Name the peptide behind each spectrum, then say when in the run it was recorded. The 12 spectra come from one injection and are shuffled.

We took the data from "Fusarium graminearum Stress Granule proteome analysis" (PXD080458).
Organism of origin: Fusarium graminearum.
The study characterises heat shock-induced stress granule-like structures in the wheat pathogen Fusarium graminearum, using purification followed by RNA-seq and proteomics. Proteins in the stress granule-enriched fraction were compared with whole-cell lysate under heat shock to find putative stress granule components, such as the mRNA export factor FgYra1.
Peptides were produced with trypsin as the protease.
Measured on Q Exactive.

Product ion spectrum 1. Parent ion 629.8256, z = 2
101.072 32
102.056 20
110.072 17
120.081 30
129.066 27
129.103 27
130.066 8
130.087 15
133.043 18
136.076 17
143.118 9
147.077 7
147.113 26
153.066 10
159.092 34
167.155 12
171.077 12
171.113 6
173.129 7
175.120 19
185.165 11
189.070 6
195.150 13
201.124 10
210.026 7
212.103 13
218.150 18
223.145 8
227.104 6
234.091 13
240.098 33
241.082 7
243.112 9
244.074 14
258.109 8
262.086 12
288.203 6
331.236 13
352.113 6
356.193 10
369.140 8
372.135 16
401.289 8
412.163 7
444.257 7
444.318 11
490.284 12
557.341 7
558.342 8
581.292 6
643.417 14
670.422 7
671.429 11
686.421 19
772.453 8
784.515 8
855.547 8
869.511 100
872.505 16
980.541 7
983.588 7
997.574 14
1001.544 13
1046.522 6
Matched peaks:
| m/z | ion |
|---|---|
| 175.120 | y1 |
| 288.203 | y2 |
| 401.289 | y3 |
| 643.417 | y5 |
| 772.453 | y6 |
| 869.511 | y7 |
| 997.574 | y8 |
| 262.086 | b2 |
| 980.541 | y8-NH3 |
| 490.284 | y8-H2O^2+ |
| 244.074 | b2-H2O |
| 372.135 | b3-H2O |
| 133.043 | a1 |
| 234.091 | a2 |
| 101.072 | imm Q |
| 102.056 | imm E |
Best candidate: C(+57.02)TQPELELIR
Probability correct: 99%
Probably co-isolated: EQEWNQLLAK/2 at m/z 629.82, with y1 147.113, y2 218.150, b2 258.109, y3 331.236, y4 444.318, y6 686.421, y7 872.505, y8 1001.544
RT: 42.2 min

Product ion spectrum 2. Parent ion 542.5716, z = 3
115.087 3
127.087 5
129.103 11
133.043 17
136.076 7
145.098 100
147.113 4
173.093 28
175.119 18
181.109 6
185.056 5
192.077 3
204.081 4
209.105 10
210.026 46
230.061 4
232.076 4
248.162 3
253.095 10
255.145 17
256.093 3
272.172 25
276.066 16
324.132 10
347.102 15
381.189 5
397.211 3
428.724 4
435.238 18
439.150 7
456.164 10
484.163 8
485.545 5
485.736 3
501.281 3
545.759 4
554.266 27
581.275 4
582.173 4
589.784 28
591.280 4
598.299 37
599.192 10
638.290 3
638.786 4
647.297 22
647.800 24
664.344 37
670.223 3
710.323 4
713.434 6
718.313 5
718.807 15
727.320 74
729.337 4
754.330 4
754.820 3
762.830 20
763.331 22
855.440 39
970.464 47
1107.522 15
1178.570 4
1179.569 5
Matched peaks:
| m/z | ion |
|---|---|
| 175.119 | y1 |
| 272.172 | y2 |
| 435.238 | y3 |
| 598.299 | y4 |
| 855.440 | y6 |
| 970.464 | y7 |
| 485.736 | y7^2+ |
| 1107.522 | y8 |
| 554.266 | y8^2+ |
| 1178.570 | y9 |
| 589.784 | y9^2+ |
| 647.297 | y10^2+ |
| 727.320 | y11^2+ |
| 762.830 | y12^2+ |
| 173.093 | b2 |
| 255.145 | y2-NH3 |
| 581.275 | y4-NH3 |
| 638.290 | y10-H2O^2+ |
| 638.786 | y10-NH3^2+ |
| 718.313 | y11-H2O^2+ |
| 718.807 | y11-NH3^2+ |
| 145.098 | a2 |
| 181.109 | int. AH-CO |
| 204.081 | int. AC(+57.02)-CO |
| 209.105 | int. AH |
| 232.076 | int. AC(+57.02) |
| 253.095 | int. HD |
| 276.066 | int. C(+57.02)D |
| 324.132 | int. DAH |
| 347.102 | int. AC(+57.02)D |
| 381.189 | int. HDK |
| 484.163 | int. C(+57.02)DAH |
| 133.043 | imm C(cam) |
| 136.076 | imm Y |
| 647.800 | y10^2+ isotope |
| 763.331 | y12^2+ isotope |
| 1179.569 | y9 isotope |
Best candidate: TAC(+57.02)DAHDKEYYPR
Probability correct: 99%
RT: 15.6 min

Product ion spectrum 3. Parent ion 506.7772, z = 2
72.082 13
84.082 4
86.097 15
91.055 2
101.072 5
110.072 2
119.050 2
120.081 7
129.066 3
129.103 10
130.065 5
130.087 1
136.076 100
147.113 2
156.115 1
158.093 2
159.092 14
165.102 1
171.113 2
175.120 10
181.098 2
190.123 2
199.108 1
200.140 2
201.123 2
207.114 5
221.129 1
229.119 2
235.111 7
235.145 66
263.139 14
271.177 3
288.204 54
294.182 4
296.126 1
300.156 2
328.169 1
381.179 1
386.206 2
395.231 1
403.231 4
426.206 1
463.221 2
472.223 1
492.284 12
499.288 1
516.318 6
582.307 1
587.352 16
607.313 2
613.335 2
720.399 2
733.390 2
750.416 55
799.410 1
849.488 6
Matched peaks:
| m/z | ion |
|---|---|
| 175.120 | y1 |
| 288.204 | y2 |
| 403.231 | y3 |
| 516.318 | y4 |
| 587.352 | y5 |
| 294.182 | y5^2+ |
| 750.416 | y6 |
| 849.488 | y7 |
| 263.139 | b2 |
| 426.206 | b3 |
| 158.093 | y1-NH3 |
| 271.177 | y2-NH3 |
| 386.206 | y3-NH3 |
| 499.288 | y4-NH3 |
| 733.390 | y6-NH3 |
| 235.145 | a2 |
| 201.123 | int. LD-CO |
| 207.114 | int. YA-CO |
| 229.119 | int. LD |
| 235.111 | int. YA |
| 300.156 | int. ALD |
| 463.221 | int. YALD |
| 72.082 | imm V |
| 86.097 | imm L/I |
| 136.076 | imm Y |
Best candidate: YVYALDLR
Probability correct: 99%
RT: 43.4 min

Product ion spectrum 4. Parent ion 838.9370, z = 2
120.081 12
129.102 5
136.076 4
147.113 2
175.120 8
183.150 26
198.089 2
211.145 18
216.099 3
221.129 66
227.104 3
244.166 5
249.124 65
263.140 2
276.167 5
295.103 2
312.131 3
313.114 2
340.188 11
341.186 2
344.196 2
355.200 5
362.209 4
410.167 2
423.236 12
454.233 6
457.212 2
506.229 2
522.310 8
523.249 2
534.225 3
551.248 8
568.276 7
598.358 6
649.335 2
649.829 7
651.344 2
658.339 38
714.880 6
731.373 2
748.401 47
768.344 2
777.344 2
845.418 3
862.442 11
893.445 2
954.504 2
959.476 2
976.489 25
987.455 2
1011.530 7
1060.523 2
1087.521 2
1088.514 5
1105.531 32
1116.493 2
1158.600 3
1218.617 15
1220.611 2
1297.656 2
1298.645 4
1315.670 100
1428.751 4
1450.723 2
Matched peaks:
| m/z | ion |
|---|---|
| 175.120 | y1 |
| 276.167 | y2 |
| 423.236 | y3 |
| 522.310 | y4 |
| 651.344 | y5 |
| 748.401 | y6 |
| 862.442 | y7 |
| 976.489 | y8 |
| 1105.531 | y9 |
| 1218.617 | y10 |
| 1315.670 | y11 |
| 658.339 | y11^2+ |
| 1428.751 | y12 |
| 714.880 | y12^2+ |
| 249.124 | b2 |
| 362.209 | b3 |
| 731.373 | y6-NH3 |
| 845.418 | y7-NH3 |
| 1087.521 | y9-H2O |
| 1088.514 | y9-NH3 |
| 1297.656 | y11-H2O |
| 1298.645 | y11-NH3 |
| 649.335 | y11-H2O^2+ |
| 649.829 | y11-NH3^2+ |
| 344.196 | b3-H2O |
| 221.129 | a2 |
| 183.150 | int. IP-CO |
| 211.145 | int. IP |
| 227.104 | int. PE |
| 340.188 | int. PLE |
| 454.233 | int. PLEN |
| 568.276 | int. PLENN |
| 120.081 | imm F |
Best candidate: TFIPLENNPEVFTR
Probability correct: 99%
RT: 52.0 min

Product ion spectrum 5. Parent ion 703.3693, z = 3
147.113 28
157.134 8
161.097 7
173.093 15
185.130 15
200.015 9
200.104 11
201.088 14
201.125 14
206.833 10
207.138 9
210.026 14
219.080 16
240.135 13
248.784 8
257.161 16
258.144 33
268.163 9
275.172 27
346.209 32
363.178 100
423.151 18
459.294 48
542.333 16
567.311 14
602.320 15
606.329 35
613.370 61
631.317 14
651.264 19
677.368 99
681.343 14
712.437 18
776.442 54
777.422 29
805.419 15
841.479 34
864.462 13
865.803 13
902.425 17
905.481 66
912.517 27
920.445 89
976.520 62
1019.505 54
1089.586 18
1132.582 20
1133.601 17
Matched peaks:
| m/z | ion |
|---|---|
| 147.113 | y1 |
| 275.172 | y2 |
| 346.209 | y3 |
| 459.294 | y4 |
| 606.329 | y5 |
| 677.368 | y6 |
| 776.442 | y7 |
| 905.481 | y8 |
| 976.520 | y9 |
| 1089.586 | y10 |
| 805.419 | b8 |
| 920.445 | b9 |
| 1019.505 | b10 |
| 1132.582 | b11 |
| 257.161 | y2-H2O |
| 258.144 | y2-NH3 |
| 542.333 | y5-CH4SO |
| 613.370 | y6-CH4SO |
| 712.437 | y7-CH4SO |
| 841.479 | y8-CH4SO |
| 912.517 | y9-CH4SO |
| 902.425 | b9-H2O |
| 777.422 | a8 |
| 157.134 | int. LA-CO |
| 173.093 | int. AE-CO |
| 185.130 | int. LA |
| 200.104 | int. AQ |
| 201.088 | int. AE |
| 201.125 | int. IS |
| 219.080 | int. AM(+15.99) |
| 423.151 | int. SGYD |
Best candidate: VGISGYDIDVLAEVAM(+15.99)LAQK
Probability correct: 99%
RT: 72.7 min

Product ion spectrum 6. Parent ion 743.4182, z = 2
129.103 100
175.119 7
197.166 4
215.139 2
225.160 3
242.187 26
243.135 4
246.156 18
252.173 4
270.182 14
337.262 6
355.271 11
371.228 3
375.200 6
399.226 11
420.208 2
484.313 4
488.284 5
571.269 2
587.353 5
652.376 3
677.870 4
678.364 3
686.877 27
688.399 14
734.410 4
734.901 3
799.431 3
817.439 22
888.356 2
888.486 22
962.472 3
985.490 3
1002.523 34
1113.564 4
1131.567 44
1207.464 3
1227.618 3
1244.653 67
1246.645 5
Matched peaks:
| m/z | ion |
|---|---|
| 175.119 | y1 |
| 246.156 | y2 |
| 375.200 | y3 |
| 488.284 | y4 |
| 587.353 | y5 |
| 688.399 | y6 |
| 817.439 | y7 |
| 888.486 | y8 |
| 1002.523 | y9 |
| 1131.567 | y10 |
| 1244.653 | y11 |
| 686.877 | y12^2+ |
| 242.187 | b2 |
| 355.271 | b3 |
| 484.313 | b4 |
| 799.431 | y7-H2O |
| 985.490 | y9-NH3 |
| 1113.564 | y10-H2O |
| 1227.618 | y11-NH3 |
| 677.870 | y12-H2O^2+ |
| 678.364 | y12-NH3^2+ |
| 225.160 | b2-NH3 |
| 337.262 | b3-H2O |
| 734.410 | parent-H2O^2+ |
| 734.901 | parent-NH3^2+ |
| 215.139 | int. LE-CO |
| 243.135 | int. LE |
| 371.228 | int. KLE |
Best candidate: IKLENAETVIEAR
Probability correct: 99%
RT: 36.9 min

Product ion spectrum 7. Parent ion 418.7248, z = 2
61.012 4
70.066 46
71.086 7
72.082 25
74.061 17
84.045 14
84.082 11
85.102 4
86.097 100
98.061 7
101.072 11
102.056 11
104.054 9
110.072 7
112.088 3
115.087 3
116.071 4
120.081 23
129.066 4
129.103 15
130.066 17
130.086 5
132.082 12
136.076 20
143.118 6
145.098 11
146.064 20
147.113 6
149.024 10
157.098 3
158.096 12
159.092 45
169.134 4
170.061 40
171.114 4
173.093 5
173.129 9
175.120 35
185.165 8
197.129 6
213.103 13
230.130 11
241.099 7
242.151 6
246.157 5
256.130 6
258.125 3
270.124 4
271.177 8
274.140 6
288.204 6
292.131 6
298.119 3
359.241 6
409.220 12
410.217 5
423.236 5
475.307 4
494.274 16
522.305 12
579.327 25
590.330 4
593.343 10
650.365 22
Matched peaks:
| m/z | ion |
|---|---|
| 175.120 | y1 |
| 288.204 | y2 |
| 359.241 | y3 |
| 522.305 | y4 |
| 579.327 | y5 |
| 650.365 | y6 |
| 258.125 | b2 |
| 271.177 | y2-NH3 |
| 230.130 | a2 |
| 410.217 | parent-NH3^2+ |
| 292.131 | int. AGY |
| 86.097 | imm L/I |
| 112.088 | imm R-NH3 |
| 136.076 | imm Y |
| 159.092 | imm W |
Best candidate: WAGYALR
Probability correct: 99%
RT: 34.4 min

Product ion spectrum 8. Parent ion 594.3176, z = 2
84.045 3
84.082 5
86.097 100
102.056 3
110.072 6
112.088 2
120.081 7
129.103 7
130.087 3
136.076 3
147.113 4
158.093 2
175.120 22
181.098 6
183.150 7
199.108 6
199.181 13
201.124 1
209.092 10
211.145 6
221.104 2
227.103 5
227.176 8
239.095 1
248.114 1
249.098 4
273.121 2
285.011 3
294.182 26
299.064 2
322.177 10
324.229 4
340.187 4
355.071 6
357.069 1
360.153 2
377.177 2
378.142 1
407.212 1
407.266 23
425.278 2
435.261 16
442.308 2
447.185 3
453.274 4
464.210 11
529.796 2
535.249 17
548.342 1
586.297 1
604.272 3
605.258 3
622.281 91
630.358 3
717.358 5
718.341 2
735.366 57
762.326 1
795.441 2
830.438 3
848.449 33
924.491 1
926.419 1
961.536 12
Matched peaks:
| m/z | ion |
|---|---|
| 175.120 | y1 |
| 377.177 | y3 |
| 464.210 | y4 |
| 535.249 | y5 |
| 622.281 | y6 |
| 735.366 | y7 |
| 848.449 | y8 |
| 961.536 | y9 |
| 529.796 | y10^2+ |
| 227.103 | b2 |
| 340.187 | b3 |
| 453.274 | b4 |
| 158.093 | y1-NH3 |
| 273.121 | y2-NH3 |
| 360.153 | y3-NH3 |
| 447.185 | y4-NH3 |
| 604.272 | y6-H2O |
| 605.258 | y6-NH3 |
| 717.358 | y7-H2O |
| 718.341 | y7-NH3 |
| 830.438 | y8-H2O |
| 209.092 | b2-H2O |
| 322.177 | b3-H2O |
| 435.261 | b4-H2O |
| 548.342 | b5-H2O |
| 102.056 | a1 |
| 199.108 | a2 |
| 425.278 | a4 |
| 183.150 | int. PI-CO |
| 199.181 | int. IL-CO |
| 201.124 | int. LS |
| 211.145 | int. PI |
| 227.176 | int. IL |
| 324.229 | int. PIL |
| 84.045 | imm E-H2O |
| 86.097 | imm L/I |
| 112.088 | imm R-NH3 |
Best candidate: EPILLSASSDR
Probability correct: 99%
RT: 36.1 min

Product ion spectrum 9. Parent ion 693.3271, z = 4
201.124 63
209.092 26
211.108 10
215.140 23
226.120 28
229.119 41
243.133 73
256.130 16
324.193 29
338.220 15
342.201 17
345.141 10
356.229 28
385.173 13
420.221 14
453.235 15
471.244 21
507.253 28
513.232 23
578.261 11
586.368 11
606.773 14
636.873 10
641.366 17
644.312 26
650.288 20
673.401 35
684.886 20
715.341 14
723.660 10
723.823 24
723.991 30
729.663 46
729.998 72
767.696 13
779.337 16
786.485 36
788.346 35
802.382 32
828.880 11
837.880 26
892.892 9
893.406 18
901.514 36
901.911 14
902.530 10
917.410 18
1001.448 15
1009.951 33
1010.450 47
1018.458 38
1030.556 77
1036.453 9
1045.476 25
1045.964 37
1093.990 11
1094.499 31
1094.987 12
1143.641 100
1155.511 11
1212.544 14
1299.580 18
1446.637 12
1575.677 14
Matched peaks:
| m/z | ion |
|---|---|
| 420.221 | y4 |
| 507.253 | y5 |
| 644.312 | y6 |
| 802.382 | y8 |
| 917.410 | y9 |
| 1018.458 | y10 |
| 1155.511 | y11 |
| 578.261 | y11^2+ |
| 1212.544 | y12 |
| 606.773 | y12^2+ |
| 1299.580 | y13 |
| 650.288 | y13^2+ |
| 1446.637 | y14 |
| 723.823 | y14^2+ |
| 1575.677 | y15 |
| 788.346 | y15^2+ |
| 837.880 | y16^2+ |
| 901.911 | y17^2+ |
| 1009.951 | y19^2+ |
| 1093.990 | y21^2+ |
| 729.663 | y21^3+ |
| 229.119 | b2 |
| 342.201 | b3 |
| 471.244 | b4 |
| 779.337 | y15-H2O^2+ |
| 828.880 | y16-H2O^2+ |
| 1036.453 | y20-H2O^2+ |
| 211.108 | b2-H2O |
| 324.193 | b3-H2O |
| 453.235 | b4-H2O |
| 201.124 | a2 |
| 215.140 | int. LE-CO |
| 243.133 | int. LE |
| 256.130 | int. PAS |
| 345.141 | int. SEQ |
| 385.173 | int. PASE |
| 513.232 | int. PASEQ |
| 729.998 | y21^3+ isotope |
| 1010.450 | y19^2+ isotope |
Best candidate: EVLELPASEQVEFSGHTDSAHSGSTR
Probability correct: 99%
RT: 39.9 min

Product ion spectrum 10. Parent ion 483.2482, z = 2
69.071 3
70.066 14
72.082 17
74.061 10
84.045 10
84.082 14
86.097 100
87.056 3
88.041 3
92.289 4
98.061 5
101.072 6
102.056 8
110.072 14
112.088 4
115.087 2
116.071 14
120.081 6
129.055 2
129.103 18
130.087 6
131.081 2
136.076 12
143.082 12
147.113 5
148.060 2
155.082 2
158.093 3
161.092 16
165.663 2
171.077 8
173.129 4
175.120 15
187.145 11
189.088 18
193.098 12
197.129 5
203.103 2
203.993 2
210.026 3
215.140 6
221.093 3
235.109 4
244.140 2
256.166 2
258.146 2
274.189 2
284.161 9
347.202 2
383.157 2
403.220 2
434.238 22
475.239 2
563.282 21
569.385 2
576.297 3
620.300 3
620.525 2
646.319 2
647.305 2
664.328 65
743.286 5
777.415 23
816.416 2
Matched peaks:
| m/z | ion |
|---|---|
| 175.120 | y1 |
| 347.202 | y3 |
| 434.238 | y4 |
| 563.282 | y5 |
| 664.328 | y6 |
| 777.415 | y7 |
| 189.088 | b2 |
| 403.220 | b4 |
| 158.093 | y1-NH3 |
| 646.319 | y6-H2O |
| 647.305 | y6-NH3 |
| 171.077 | b2-H2O |
| 284.161 | b3-H2O |
| 161.092 | a2 |
| 187.145 | int. TI-CO |
| 197.129 | int. TI-H2O |
| 215.140 | int. TI |
| 74.061 | imm T |
| 84.045 | imm E-H2O |
| 86.097 | imm L/I |
| 102.056 | imm E |
| 112.088 | imm R-NH3 |
Best candidate: STITESTAR
Probability correct: 99%
RT: 13.9 min

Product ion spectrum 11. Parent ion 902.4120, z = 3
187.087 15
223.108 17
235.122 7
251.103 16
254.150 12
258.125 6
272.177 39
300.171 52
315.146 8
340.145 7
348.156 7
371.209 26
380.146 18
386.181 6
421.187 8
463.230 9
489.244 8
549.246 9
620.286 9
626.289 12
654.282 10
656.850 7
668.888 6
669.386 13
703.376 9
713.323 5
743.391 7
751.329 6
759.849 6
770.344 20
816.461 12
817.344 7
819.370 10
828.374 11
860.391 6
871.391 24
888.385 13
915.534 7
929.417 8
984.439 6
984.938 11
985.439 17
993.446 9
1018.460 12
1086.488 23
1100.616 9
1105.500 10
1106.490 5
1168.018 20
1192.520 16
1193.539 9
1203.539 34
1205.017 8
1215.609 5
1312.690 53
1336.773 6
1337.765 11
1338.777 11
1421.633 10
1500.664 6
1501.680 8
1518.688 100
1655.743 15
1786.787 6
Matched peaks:
| m/z | ion |
|---|---|
| 463.230 | y5 |
| 626.289 | y6 |
| 713.323 | y7 |
| 770.344 | y8 |
| 871.391 | y9 |
| 1018.460 | y10 |
| 1105.500 | y11 |
| 1192.520 | y12 |
| 1421.633 | y14 |
| 1518.688 | y15 |
| 759.849 | y15^2+ |
| 1655.743 | y16 |
| 828.374 | y16^2+ |
| 1786.787 | y17 |
| 929.417 | y18^2+ |
| 993.446 | y19^2+ |
| 1086.488 | y20^2+ |
| 1168.018 | y21^2+ |
| 1203.539 | y22^2+ |
| 300.171 | b2 |
| 371.209 | b3 |
| 348.156 | y7-H2O^2+ |
| 1500.664 | y15-H2O |
| 751.329 | y15-NH3^2+ |
| 819.370 | y16-H2O^2+ |
| 984.439 | y19-H2O^2+ |
| 984.938 | y19-NH3^2+ |
| 272.177 | a2 |
| 223.108 | int. SY-CO |
| 235.122 | int. HP |
| 251.103 | int. SY |
| 258.125 | int. WA |
| 315.146 | int. WQ |
| 340.145 | int. AMH |
| 386.181 | int. WQA |
| 421.187 | int. WAY |
| 549.246 | int. AYWQ |
| 985.439 | y19-NH3^2+ isotope |
| 1501.680 | y15-H2O isotope |
Best candidate: LWAYWQAMHPTQSSFTGSYSGGSR
Probability correct: 99%
RT: 51.0 min

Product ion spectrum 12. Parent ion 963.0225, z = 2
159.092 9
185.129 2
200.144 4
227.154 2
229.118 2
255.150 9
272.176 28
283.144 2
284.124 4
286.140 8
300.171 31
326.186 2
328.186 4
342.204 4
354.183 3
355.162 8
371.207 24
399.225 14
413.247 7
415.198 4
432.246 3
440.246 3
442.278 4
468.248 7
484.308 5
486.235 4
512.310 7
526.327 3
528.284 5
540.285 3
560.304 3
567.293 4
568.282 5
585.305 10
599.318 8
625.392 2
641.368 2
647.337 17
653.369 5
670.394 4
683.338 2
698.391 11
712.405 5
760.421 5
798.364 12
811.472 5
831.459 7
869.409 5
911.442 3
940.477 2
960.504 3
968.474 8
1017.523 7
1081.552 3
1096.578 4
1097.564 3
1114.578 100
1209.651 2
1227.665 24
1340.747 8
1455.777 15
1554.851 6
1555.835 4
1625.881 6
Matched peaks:
| m/z | ion |
|---|---|
| 432.246 | y4 |
| 560.304 | y5 |
| 647.337 | y6 |
| 760.421 | y7 |
| 831.459 | y8 |
| 960.504 | y9 |
| 1017.523 | y10 |
| 1114.578 | y11 |
| 1227.665 | y12 |
| 1340.747 | y13 |
| 1455.777 | y14 |
| 1554.851 | y15 |
| 1625.881 | y16 |
| 300.171 | b2 |
| 371.207 | b3 |
| 585.305 | b5 |
| 698.391 | b6 |
| 811.472 | b7 |
| 1209.651 | y12-H2O |
| 567.293 | b5-H2O |
| 272.176 | a2 |
| 670.394 | a6 |
| 185.129 | int. LA |
| 229.118 | int. DI |
| 284.124 | int. PGE |
| 286.140 | int. AVD |
| 328.186 | int. VDI |
| 342.204 | int. DIL |
| 355.162 | int. PGEA |
| 399.225 | int. LAVD |
| 468.248 | int. PGEAI |
| 159.092 | imm W |
Best candidate: WLAVDILPGEAISQDAVK
Probability correct: 99%
RT: 62.0 min